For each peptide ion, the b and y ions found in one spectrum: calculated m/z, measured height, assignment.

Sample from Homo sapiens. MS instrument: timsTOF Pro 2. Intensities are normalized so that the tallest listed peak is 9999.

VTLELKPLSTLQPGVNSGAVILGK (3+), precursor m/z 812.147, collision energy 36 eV
[443.250,3947] b4
[556.327,6777] y12(2+)
[556.334,9999] b5
[598.368,8617] b11(2+)
[657.429,5263] y7
[662.398,7304] b12(2+)
[684.429,9408] b6
[788.969,5000] b15(2+)
[858.504,4277] y9
[957.573,5659] y10
[981.598,4277] b9
[1014.594,2500] y11
[1111.647,2895] y12
[1323.788,1776] b12

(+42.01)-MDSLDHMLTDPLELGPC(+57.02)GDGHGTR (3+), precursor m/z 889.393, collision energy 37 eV
[470.247,380] y4
[478.704,3347] y9(2+)
[507.215,5131] y10(2+)
[527.268,4677] y5
[563.757,5512] y11(2+)
[601.247,4753] b10(2+)
[649.773,4448] b11(2+)
[699.317,4790] y7
[706.315,9086] b12(2+)
[733.346,4257] y14(2+)
[741.287,5400] b6
[770.837,5439] b13(2+)
[827.379,3081] b14(2+)
[841.384,3269] y16(2+)
[855.889,3459] b15(2+)
[859.348,2206] y8
[872.328,3081] b7
[956.400,5400] y9
[963.446,4904] y18(2+)
[985.412,2624] b8
[1013.422,9999] y10
[1031.975,5893] y19(2+)
[1126.506,1027] y11
[1146.031,3764] y21(2+)
[1201.486,1445] b10
[1255.548,2129] y12
[1411.623,1445] b12
[1653.750,2510] b14

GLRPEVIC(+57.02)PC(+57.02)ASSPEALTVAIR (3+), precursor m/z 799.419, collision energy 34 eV
[485.290,9999] y9(2+)
[652.378,5058] b6
[736.382,4389] y14(2+)
[743.477,1341] y7
[765.462,8900] b7
[816.398,7255] y15(2+)
[925.492,5854] b8
[969.573,7255] y9
[1022.545,4755] b9
[1182.576,3415] b10

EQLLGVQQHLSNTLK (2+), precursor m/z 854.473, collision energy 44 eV
[258.108,4943] b2
[361.245,3989] y3
[371.193,5507] b3
[475.287,9999] y4
[541.298,4831] b5
[562.320,4213] y5
[640.366,2135] b6
[675.404,4213] y6
[768.425,4663] b7
[812.462,5956] y7
[896.484,3147] b8
[940.521,5112] y8
[1033.542,5620] b9
[1068.580,4663] y9
[1224.670,4494] y11
[1337.754,3427] y12

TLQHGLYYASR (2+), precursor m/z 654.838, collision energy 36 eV
[262.151,9999] y2
[480.257,7636] b4
[537.278,6616] b5
[659.315,7245] y5
[772.399,7480] y6
[829.420,9682] y7
[966.479,7162] y8
[976.489,3386] b8